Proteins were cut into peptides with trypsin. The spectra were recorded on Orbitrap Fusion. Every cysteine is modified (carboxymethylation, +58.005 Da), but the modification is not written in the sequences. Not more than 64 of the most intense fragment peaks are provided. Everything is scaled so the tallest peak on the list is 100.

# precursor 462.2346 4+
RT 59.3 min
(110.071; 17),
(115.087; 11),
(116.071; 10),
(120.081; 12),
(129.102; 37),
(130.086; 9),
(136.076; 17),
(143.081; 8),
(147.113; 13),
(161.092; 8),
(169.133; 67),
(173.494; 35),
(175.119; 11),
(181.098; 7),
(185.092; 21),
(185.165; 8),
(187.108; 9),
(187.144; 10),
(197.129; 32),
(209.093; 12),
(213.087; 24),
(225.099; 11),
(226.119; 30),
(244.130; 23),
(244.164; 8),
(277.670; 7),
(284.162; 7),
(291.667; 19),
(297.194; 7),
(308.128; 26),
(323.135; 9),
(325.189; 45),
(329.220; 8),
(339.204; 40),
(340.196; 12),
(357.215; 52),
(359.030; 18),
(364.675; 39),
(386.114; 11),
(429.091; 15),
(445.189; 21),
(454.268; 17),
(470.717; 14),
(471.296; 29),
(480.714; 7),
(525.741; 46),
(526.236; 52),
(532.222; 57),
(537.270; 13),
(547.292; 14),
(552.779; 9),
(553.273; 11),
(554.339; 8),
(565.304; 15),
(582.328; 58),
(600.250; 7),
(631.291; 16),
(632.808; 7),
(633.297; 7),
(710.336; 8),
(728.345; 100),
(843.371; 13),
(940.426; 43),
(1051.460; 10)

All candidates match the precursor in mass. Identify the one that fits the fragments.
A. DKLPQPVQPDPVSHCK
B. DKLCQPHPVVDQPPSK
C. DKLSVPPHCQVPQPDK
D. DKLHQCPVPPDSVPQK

Answer: A

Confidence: 99%
Fragment ions:
110.071: H immonium
129.102: y1-H2O
130.086: y1-NH3
147.113: y1
169.133: int. PV-CO
185.092: int. PD-CO
187.108: int. VS
197.129: int. PV
213.087: int. PD
225.099: int. SH
226.119: b2-H2O
244.130: b2
284.162: int. PVS
291.667: b5^2
308.128: y2
325.189: int. QPV
329.220: a3
339.204: b3-H2O
340.196: b6^2
357.215: b3
364.675: y6^2
386.114: int. SHC
445.189: y3
454.268: b4
470.717: y8^2
525.741: y9-H2O^2
526.236: y9-NH3^2
532.222: y4
537.270: int. PVQPD
565.304: b5-NH3
582.328: b5
631.291: y5
632.808: y11^2
710.336: y6-H2O
728.345: y6
843.371: y7
940.426: y8
1051.460: y9-NH3